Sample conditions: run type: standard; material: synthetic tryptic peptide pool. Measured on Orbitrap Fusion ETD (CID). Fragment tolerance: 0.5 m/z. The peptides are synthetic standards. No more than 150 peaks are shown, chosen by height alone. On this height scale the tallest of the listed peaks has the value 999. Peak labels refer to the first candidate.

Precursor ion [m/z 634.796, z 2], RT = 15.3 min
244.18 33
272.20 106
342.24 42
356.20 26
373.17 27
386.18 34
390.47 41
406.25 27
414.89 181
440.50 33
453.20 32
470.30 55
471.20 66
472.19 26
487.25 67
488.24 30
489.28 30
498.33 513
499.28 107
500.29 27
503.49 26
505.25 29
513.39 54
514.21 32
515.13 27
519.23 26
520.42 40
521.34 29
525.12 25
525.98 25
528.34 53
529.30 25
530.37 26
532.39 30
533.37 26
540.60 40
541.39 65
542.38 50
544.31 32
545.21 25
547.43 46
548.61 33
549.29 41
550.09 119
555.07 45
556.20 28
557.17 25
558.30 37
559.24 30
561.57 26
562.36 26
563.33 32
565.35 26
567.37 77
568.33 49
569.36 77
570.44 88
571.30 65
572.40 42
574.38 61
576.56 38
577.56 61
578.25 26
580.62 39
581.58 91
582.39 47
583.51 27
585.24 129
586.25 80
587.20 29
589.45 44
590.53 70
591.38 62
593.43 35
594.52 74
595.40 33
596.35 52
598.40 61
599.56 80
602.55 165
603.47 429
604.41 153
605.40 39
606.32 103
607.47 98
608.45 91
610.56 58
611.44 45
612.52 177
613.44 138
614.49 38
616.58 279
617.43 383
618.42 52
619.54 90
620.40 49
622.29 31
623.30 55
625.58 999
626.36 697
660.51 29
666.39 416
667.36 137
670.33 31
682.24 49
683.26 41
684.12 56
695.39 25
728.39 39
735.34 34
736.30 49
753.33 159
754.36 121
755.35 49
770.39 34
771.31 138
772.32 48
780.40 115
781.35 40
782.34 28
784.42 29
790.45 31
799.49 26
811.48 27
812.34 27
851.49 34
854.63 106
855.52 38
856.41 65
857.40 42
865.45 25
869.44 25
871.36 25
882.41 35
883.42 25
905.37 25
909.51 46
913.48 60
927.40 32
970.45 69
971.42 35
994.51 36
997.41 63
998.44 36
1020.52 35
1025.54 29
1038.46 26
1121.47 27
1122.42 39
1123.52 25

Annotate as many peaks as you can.
y2+ 272.20, b4-H2O+ 471.20, b4-H2O+ M+1 472.19, b4+ 489.28, y4+ 498.33, y4+ M+1 499.28, y5+ 569.36, y10++ 570.44, b5-H2O+ 585.24, p-H2O++ 625.58, y6+ 666.39, y6+ M+1 667.36, b7-H2O+ 753.33, b7+ 771.31, b7+ M+1 772.32, y7+ 780.40, y7+ M+1 781.35, y8+ 909.51, b9+ 997.41, b9+ M+1 998.44, y9-H2O+ 1020.52

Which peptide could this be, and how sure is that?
{"ETEENPAPEPR": "fairly confident"}

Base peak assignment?
The identity of the m/z 625.58 peak is p-H2O++: the whole peptide after loss of water.

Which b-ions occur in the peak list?
b4, b7 and b9.

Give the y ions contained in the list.
y2, y4, y5, y6, y7, y8 and y10.